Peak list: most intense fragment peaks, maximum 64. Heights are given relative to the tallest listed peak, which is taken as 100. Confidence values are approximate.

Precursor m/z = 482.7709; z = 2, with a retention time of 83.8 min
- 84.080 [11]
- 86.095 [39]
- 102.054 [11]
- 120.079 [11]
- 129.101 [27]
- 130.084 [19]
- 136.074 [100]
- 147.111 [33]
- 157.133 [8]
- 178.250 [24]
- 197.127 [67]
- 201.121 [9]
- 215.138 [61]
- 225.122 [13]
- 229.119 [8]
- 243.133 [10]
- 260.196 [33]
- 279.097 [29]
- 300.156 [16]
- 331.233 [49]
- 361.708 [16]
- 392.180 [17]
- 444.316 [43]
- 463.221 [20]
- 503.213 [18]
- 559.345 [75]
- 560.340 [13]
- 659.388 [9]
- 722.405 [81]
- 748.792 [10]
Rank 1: ELYDIALK
Confidence: 99%
Molecular formula: C45H73N9O14; Error: -0.5 ppm; Intensity explained: 82%; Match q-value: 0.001; Neutral mass: 963.527 Da; Stretches of unproven order: E1-L2
Fragment annotation:
ion	m/z
y1	147.11
y2	260.20
y3	331.23
y4	444.32
y5	559.35
y6	722.41
y6^2+	361.71
b2	243.13
y1-18	129.10
y1-17	130.08
b2-18	225.12
b4-18	503.21
a1	102.05
a2	215.14
internal DI-28	201.12
internal DI	229.12
internal YD	279.10
internal DIA	300.16
internal LYD	392.18
K-17 immonium	84.08
L/I immonium	86.10
Y immonium	136.07

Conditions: Recorded for this sample: organism: Saccharomyces cerevisiae. Proteins were proteolysed with trypsin. Peptide fragmentation: HCD.